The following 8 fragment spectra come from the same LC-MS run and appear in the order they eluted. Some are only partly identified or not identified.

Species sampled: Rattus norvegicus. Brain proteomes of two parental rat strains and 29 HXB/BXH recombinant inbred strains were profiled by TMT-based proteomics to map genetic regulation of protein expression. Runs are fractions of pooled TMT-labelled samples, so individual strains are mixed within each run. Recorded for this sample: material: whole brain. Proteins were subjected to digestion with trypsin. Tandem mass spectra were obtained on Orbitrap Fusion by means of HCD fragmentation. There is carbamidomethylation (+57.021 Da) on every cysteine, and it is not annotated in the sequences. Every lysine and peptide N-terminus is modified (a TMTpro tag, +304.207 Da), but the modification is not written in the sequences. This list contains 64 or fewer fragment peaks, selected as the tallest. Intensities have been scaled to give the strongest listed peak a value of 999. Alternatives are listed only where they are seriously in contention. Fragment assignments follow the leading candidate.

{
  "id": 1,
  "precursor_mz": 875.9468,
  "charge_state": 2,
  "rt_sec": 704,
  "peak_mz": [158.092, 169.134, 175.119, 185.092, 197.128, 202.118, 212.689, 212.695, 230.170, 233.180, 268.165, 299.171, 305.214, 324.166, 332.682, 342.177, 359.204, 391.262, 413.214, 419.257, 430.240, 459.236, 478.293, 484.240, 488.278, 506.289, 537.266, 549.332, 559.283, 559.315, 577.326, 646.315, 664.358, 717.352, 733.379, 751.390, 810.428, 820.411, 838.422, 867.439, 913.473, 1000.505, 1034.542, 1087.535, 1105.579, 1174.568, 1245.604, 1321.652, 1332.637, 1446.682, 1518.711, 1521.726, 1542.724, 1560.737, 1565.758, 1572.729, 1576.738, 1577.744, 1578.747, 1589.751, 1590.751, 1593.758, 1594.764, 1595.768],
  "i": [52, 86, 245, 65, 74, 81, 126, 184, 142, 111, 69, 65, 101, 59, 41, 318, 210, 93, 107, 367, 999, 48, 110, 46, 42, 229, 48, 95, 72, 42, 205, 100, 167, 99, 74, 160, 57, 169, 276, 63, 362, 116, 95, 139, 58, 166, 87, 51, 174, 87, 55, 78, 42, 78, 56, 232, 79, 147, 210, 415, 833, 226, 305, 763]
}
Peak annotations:
  175.119 y1
  359.204 y3
  430.240 y4
  559.283 y5
  646.315 y6
  717.352 y7
  913.473 y9
  1000.505 y10
  1087.535 y11
  1174.568 y12
  1245.604 y13
  1332.637 y14
  419.257 b1
  506.289 b2
  577.326 b3
  664.358 b4
  751.390 b5
  838.422 b6
  1034.542 b8
  1105.579 b9
  1321.652 b11
  158.092 y1-NH3
  342.177 y3-NH3
  413.214 y4-NH3
  488.278 b2-H2O
  559.315 b3-H2O
  733.379 b5-H2O
  820.411 b6-H2O
  391.262 a1
  478.293 a2
  549.332 a3
  810.428 a6
  867.439 prec-NH3(2+)
  169.134 internal PV-CO
  185.092 internal SP
  197.128 internal PV
  268.165 internal PVA
  484.240 internal PVASE
  305.214 intact tag
First choice: NSASSSPVASEAPSR, 99%
Calculated monoisotopic mass: 1749.8818 Da; Order not shown by the fragments: P7-V8, P13-S14

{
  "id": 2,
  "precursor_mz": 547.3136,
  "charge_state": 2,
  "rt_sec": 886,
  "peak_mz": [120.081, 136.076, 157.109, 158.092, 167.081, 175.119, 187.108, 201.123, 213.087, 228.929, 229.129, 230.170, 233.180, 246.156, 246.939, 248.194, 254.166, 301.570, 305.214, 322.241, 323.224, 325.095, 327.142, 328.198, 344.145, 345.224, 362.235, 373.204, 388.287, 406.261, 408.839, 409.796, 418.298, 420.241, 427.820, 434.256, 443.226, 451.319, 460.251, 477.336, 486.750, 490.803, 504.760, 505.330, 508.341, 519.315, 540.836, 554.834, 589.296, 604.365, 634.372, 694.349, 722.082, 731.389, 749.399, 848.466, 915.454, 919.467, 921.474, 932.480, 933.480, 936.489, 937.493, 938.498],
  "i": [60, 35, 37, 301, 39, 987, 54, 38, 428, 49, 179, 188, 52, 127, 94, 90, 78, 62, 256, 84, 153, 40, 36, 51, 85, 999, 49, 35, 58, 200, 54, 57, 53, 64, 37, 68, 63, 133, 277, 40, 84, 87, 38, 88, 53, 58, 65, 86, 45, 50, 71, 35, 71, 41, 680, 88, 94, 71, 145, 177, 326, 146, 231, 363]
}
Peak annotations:
  175.119 y1
  246.156 y2
  345.224 y3
  460.251 y4
  589.296 y5
  406.261 b1
  505.330 b2
  634.372 b3
  749.399 b4
  848.466 b5
  157.109 y1-H2O
  158.092 y1-NH3
  229.129 y2-NH3
  328.198 y3-NH3
  443.226 y4-NH3
  731.389 b4-H2O
  477.336 a2
  344.145 internal VED
  305.214 intact tag
First choice: TVEDVAR, 98%
Calculated monoisotopic mass: 1092.6100 Da; Species: Rattus norvegicus; Order not shown by the fragments: none

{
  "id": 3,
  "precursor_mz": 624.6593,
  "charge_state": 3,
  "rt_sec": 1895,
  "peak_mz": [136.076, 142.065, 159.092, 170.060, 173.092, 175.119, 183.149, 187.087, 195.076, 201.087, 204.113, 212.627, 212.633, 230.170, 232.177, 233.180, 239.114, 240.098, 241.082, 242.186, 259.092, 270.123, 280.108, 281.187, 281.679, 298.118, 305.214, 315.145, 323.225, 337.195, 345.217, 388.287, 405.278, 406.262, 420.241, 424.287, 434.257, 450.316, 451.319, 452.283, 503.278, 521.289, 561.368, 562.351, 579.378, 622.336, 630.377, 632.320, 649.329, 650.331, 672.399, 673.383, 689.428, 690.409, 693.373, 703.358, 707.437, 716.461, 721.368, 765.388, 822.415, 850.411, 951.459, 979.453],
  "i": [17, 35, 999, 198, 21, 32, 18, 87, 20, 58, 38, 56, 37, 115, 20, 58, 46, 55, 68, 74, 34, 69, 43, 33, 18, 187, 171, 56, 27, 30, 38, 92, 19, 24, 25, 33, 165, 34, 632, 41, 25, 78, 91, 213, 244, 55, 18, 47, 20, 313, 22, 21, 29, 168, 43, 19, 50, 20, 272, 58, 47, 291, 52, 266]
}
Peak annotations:
  451.319 y1
  579.378 y2
  707.437 y3
  434.257 b1
  521.289 b2
  650.331 b3
  721.368 b4
  850.411 b5
  979.453 b6
  561.368 y2-H2O
  562.351 y2-NH3
  281.679 y2-NH3(2+)
  689.428 y3-H2O
  690.409 y3-NH3
  503.278 b2-H2O
  632.320 b3-H2O
  703.358 b4-H2O
  406.262 a1
  622.336 a3
  693.373 a4
  822.415 a5
  951.459 a6
  173.092 internal EA-CO
  201.087 internal EA
  241.082 internal EE-H2O
  259.092 internal EE
  315.145 internal WQ
  159.092 imm. W
  305.214 intact tag
First choice: ESEAEEWQQK, 99%
Calculated monoisotopic mass: 1870.9558 Da; Species: Rattus norvegicus; Order not shown by the fragments: none

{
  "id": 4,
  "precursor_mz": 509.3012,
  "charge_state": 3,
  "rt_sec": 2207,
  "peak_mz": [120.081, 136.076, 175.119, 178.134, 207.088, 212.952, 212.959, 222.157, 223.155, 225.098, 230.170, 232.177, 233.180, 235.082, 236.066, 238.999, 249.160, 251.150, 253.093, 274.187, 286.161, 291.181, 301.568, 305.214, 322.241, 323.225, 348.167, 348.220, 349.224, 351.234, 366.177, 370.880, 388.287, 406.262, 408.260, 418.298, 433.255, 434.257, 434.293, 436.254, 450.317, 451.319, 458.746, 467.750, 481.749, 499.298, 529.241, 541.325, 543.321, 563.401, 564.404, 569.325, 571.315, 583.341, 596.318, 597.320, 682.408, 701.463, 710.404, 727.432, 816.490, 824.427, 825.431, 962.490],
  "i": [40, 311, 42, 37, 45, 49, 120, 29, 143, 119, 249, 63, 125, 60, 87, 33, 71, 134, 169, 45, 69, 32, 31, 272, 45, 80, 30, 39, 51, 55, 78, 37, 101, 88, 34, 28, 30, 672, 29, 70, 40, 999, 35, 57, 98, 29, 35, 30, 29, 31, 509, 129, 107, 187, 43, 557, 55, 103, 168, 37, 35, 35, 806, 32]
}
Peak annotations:
  451.319 y1
  564.404 y2
  701.463 y3
  351.234 y3(2+)
  816.490 y4
  434.257 b1
  597.320 b2
  710.404 b3
  825.431 b4
  962.490 b5
  481.749 b5(2+)
  434.293 y1-NH3
  406.262 a1
  569.325 a2
  682.408 a3
  223.155 internal HL-CO
  225.098 internal DH-CO
  251.150 internal HL
  253.093 internal DH
  366.177 internal IDH
  529.241 internal YIDH
  136.076 imm. Y
  305.214 intact tag
First choice: EYIDHLK, 99%
Calculated monoisotopic mass: 1524.8797 Da; Species: Rattus norvegicus; Order not shown by the fragments: none

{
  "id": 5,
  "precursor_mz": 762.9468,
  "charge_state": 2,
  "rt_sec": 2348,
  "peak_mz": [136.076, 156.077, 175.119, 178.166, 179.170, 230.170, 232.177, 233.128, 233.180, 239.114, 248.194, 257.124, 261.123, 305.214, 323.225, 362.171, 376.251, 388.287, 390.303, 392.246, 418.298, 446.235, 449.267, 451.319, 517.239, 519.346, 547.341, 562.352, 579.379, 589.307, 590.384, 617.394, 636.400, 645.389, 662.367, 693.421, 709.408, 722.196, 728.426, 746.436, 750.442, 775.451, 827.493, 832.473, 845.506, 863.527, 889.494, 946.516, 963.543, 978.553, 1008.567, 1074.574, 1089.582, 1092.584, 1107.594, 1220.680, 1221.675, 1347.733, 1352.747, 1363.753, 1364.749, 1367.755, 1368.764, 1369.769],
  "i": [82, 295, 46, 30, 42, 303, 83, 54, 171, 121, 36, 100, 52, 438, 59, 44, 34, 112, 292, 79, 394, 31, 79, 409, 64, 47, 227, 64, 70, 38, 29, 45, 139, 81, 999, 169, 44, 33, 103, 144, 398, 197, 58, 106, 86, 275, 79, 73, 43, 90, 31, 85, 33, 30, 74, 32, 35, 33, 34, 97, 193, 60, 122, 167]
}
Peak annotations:
  451.319 y1
  579.379 y2
  636.400 y3
  693.421 y4
  750.442 y5
  978.553 y7
  1107.594 y8
  418.298 b1
  547.341 b2
  775.451 b4
  832.473 b5
  889.494 b6
  946.516 b7
  1074.574 b8
  562.352 y2-NH3
  1089.582 y8-H2O
  390.303 a1
  519.346 a2
  305.214 intact tag
First choice: IEEVGGGQK, 70%; or other, 30%

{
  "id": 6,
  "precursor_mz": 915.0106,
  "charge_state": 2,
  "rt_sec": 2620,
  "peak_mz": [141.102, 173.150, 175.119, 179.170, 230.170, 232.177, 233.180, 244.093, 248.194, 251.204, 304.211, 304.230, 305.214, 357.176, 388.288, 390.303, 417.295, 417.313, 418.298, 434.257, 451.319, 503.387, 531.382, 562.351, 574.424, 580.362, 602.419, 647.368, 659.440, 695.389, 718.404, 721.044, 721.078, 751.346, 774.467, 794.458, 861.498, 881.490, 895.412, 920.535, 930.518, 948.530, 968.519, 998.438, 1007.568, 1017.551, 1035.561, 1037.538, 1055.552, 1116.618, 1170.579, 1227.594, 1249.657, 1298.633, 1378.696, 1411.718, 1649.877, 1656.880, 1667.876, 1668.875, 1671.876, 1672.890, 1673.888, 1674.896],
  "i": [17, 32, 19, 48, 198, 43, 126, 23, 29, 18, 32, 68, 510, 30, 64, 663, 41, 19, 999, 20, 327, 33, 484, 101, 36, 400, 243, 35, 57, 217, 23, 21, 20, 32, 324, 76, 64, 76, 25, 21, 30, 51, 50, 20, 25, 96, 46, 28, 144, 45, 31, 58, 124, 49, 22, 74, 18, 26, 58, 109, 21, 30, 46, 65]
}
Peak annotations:
  451.319 y1
  580.362 y2
  695.389 y3
  794.458 y4
  881.490 y5
  968.519 y6
  1055.552 y7
  1170.579 y8
  1227.594 y9
  1298.633 y10
  1411.718 y11
  418.298 b1
  531.382 b2
  602.419 b3
  659.440 b4
  774.467 b5
  861.498 b6
  948.530 b7
  1035.561 b8
  1249.657 b10
  1378.696 b11
  562.351 y2-H2O
  1037.538 y7-H2O
  930.518 b7-H2O
  1017.551 b8-H2O
  1116.618 b9-H2O
  390.303 a1
  503.387 a2
  574.424 a3
  920.535 a7
  1007.568 a8
  244.093 internal AGD
  357.176 internal LAGD
  305.214 intact tag
First choice: ILAGDSSSVDEK, 99%
Calculated monoisotopic mass: 1828.0075 Da; Species: Rattus norvegicus; Order not shown by the fragments: none

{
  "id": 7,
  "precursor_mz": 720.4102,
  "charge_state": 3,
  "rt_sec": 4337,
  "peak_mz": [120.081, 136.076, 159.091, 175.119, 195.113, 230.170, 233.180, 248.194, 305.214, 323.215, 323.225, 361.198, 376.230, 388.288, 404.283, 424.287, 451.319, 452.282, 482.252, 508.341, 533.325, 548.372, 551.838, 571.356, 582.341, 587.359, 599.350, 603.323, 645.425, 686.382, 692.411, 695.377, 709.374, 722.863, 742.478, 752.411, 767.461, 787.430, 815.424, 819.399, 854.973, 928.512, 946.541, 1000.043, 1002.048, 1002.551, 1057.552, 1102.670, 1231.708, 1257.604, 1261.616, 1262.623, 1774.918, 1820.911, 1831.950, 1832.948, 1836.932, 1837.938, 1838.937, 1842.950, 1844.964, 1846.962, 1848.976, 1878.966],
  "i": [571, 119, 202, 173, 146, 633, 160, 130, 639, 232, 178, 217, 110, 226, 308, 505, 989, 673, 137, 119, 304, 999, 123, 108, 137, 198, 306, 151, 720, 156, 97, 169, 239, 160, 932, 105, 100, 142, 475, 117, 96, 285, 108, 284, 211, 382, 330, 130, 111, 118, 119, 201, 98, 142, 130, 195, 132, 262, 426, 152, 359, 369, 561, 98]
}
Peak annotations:
  451.319 y1
  548.372 y2
  645.425 y3
  323.215 y3(2+)
  742.478 y4
  1102.670 y7
  551.838 y7(2+)
  1231.708 y8
  452.282 b1
  599.350 b2
  686.382 b3
  815.424 b4
  928.512 b5
  1057.552 b6
  709.374 b9(2+)
  424.287 a1
  571.356 a2
  787.430 a4
  195.113 internal PP
  361.198 internal FGR
  120.081 imm. F
  305.214 intact tag
First choice: FFSELEFGRPPPK, 99%
Calculated monoisotopic mass: 2158.2072 Da; Order not shown by the fragments: F7-R9

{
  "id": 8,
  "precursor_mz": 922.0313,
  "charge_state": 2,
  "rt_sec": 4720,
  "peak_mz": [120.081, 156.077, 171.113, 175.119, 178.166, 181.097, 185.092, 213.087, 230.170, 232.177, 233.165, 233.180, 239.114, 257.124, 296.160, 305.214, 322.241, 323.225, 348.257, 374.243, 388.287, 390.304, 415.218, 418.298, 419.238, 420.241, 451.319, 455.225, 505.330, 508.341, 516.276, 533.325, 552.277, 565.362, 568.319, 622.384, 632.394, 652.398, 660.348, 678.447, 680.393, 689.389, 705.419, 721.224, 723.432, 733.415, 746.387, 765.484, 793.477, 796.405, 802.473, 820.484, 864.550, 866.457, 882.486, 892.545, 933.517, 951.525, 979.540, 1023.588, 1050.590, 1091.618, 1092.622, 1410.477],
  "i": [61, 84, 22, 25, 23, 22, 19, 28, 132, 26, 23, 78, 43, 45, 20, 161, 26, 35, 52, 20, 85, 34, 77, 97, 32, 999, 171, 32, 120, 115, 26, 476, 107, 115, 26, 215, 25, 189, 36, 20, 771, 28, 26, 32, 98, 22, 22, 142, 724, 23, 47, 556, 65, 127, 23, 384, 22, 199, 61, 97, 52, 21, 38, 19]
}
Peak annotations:
  451.319 y1
  508.341 y2
  565.362 y3
  622.384 y4
  723.432 y5
  820.484 y6
  951.525 y7
  1050.590 y8
  420.241 b1
  533.325 b2
  680.393 b3
  793.477 b4
  892.545 b5
  1023.588 b6
  705.419 y5-H2O
  802.473 y6-H2O
  933.517 y7-H2O
  505.330 a2
  652.398 a3
  765.484 a4
  864.550 a5
  374.243 internal IFL
  120.081 imm. F
  305.214 intact tag
First choice: DIFLVMPTGGGK, 99%
Calculated monoisotopic mass: 1842.0570 Da; Order not shown by the fragments: none